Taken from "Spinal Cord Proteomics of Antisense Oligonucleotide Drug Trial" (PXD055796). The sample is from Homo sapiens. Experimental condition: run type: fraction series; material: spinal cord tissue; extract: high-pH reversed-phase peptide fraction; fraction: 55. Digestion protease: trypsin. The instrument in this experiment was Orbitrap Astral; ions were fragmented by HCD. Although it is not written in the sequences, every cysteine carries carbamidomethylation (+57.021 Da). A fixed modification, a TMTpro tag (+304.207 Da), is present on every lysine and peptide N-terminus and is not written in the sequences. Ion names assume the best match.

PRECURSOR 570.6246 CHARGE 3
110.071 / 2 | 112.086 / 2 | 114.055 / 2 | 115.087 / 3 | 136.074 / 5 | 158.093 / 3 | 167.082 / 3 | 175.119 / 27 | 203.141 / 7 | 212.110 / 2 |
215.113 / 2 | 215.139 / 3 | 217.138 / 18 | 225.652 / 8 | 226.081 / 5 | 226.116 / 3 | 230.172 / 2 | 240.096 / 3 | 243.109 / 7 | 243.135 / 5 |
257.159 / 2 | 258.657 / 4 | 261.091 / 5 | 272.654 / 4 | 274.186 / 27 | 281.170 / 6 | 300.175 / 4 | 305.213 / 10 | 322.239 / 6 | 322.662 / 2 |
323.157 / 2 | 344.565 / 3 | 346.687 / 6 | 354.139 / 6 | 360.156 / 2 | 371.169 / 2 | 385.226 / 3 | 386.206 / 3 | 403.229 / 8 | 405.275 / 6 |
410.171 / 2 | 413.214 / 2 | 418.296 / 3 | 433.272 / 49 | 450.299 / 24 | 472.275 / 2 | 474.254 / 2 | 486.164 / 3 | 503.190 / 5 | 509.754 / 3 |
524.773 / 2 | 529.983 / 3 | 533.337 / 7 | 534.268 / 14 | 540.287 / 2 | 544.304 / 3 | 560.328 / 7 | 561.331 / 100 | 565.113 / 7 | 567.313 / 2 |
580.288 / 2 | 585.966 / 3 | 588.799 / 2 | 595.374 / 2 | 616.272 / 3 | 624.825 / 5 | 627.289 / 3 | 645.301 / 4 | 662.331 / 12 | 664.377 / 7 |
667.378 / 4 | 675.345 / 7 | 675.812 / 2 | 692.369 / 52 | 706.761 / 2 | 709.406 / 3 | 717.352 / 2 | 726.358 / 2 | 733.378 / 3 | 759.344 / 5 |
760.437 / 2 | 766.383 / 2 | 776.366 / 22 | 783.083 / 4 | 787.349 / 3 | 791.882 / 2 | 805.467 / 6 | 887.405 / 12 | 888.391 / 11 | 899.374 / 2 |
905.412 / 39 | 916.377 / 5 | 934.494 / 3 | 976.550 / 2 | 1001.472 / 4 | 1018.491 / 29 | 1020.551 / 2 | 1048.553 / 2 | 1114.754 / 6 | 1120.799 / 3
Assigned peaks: 112.086 -> R-NH3 immonium, 158.093 -> y(1)-NH3, 175.119 -> y(1), 215.113 -> internal NQ-CO, 215.139 -> internal LE-CO, 243.109 -> internal NQ, 243.135 -> internal LE, 257.159 -> y(2)-NH3, 261.091 -> internal ME, 274.186 -> y(2), 305.213 -> tag ion, 322.662 -> y(5)-H2O^2, 323.157 -> y(5)-NH3^2, 360.156 -> internal MEV, 386.206 -> y(3)-NH3, 403.229 -> y(3), 405.275 -> a(1), 433.272 -> b(1), 503.190 -> internal ENQM, 509.754 -> y(8)^2, 533.337 -> a(2), 534.268 -> y(4), 544.304 -> b(2)-NH3, 561.331 -> b(2), 645.301 -> y(5)-NH3, 662.331 -> y(5), 664.377 -> a(3), 675.345 -> b(3)-NH3, 692.369 -> b(3), 759.344 -> y(6)-NH3, 776.366 -> y(6), 887.405 -> y(7)-H2O, 888.391 -> y(7)-NH3, 905.412 -> y(7), 934.494 -> b(5), 1001.472 -> y(8)-NH3, 1018.491 -> y(8), 1020.551 -> a(6), 1048.553 -> b(6)
Top hit: QQMLENQMEVR
ID confidence: 0.99
Alternatives: nothing close
PTMs: only the fixed ones
Formula: C64[13C]7H121N19[15N]2O23S2
Calculated monoisotopic mass: 1708.8561 Da
Matched intensity: 68%
Cleavages seen: 10 of 10
Organism: Homo sapiens
Measured neutral mass: 1708.852 Da
Residues whose order the peaks leave open: none